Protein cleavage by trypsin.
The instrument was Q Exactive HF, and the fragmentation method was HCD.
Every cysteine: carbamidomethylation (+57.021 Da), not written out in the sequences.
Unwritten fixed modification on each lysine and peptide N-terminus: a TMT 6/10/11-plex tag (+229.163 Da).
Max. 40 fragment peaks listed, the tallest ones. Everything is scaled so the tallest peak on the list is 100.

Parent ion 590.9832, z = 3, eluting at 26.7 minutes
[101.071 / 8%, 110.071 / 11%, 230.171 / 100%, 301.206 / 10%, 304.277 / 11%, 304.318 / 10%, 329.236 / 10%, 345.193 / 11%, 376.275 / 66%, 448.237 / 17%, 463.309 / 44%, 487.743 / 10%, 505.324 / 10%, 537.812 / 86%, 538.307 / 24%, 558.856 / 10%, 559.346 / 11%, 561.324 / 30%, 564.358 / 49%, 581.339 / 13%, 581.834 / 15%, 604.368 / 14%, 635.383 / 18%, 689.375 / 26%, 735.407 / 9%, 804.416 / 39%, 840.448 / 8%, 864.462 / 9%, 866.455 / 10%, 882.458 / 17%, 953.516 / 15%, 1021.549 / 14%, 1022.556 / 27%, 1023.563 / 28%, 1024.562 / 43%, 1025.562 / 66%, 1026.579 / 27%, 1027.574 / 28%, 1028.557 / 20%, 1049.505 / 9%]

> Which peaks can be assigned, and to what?
tag ion 230.17; y1 376.28; y3 564.36; y2 463.31; b5 804.42; b3 561.32; b4 689.38; y4 635.38; b2 448.24; b8 1049.51; immonium Q 101.07

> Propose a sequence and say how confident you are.
MSLQDTSGSATSK 0.99

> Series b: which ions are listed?
b2, b3, b4, b5 and b8.

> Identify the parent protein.
Microtubule-associated protein 2 (Map2, P15146), residues 352 to 364.